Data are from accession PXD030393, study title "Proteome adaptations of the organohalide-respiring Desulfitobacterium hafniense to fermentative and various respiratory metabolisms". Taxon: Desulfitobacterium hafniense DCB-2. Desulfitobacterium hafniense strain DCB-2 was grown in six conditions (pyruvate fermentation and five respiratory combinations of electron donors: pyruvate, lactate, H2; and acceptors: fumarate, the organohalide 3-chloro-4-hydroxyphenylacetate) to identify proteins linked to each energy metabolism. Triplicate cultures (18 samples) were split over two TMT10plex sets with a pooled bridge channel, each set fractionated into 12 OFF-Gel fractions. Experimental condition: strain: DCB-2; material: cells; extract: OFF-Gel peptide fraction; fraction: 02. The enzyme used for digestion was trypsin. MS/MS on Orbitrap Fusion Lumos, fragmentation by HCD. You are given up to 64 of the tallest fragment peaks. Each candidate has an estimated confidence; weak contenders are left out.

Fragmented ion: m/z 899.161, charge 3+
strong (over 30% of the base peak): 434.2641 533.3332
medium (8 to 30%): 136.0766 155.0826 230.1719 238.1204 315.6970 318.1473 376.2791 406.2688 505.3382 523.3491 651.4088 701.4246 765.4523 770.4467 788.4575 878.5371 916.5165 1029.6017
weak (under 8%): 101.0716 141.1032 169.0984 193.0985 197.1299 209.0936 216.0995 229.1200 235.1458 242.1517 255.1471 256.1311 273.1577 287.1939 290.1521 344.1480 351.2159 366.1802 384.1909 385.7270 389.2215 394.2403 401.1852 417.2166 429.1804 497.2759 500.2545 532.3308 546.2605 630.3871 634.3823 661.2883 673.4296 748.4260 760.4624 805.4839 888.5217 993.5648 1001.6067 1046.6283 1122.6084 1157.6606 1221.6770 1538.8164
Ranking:
* (tmt)-GFVPASQIQPGYVEDLNQFK(tmt) (99%)
PTMs: a TMT 6/10/11-plex tag on the N-terminus and a TMT 6/10/11-plex tag on K20
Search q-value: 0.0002
From protein: 4-hydroxy-3-methylbut-2-enyl diphosphate reductase (ispH, B8G2Q3)
Residues: 408-427
Species: Desulfitobacterium hafniense
Fragment assignments: 101.0716 immonium Q, 136.0766 immonium Y, 141.1032 PA-CO internal, 155.0826 PG internal, 169.0984 PA internal, 197.1299 VP internal, 216.0995 SQ internal, 229.1200 VE internal, 230.1719 cleaved tag, 238.1204 PAS-H2O internal, 242.1517 QI internal, 256.1311 PAS internal, 287.1939 b1, 318.1473 PGY internal, 344.1480 VED internal, 376.2791 y1, 384.1909 PASQ internal, 406.2688 a2, 417.2166 PGYV internal, 434.2641 b2, 497.2759 PASQI internal, 505.3382 a3, 523.3491 y2, 533.3332 b3, 546.2605 PGYVE internal, 630.3871 b4, 634.3823 y3-NH3, 651.4088 y3, 661.2883 PGYVED internal, 673.4296 a5, 701.4246 b5, 748.4260 y4-NH3, 760.4624 a6, 765.4523 y4, 770.4467 b6-H2O, 788.4575 b6, 878.5371 y5, 888.5217 a7, 916.5165 b7, 993.5648 y6, 1001.6067 a8, 1029.6017 b8, 1122.6084 y7, 1157.6606 b9, 1221.6770 y8, 1538.8164 y11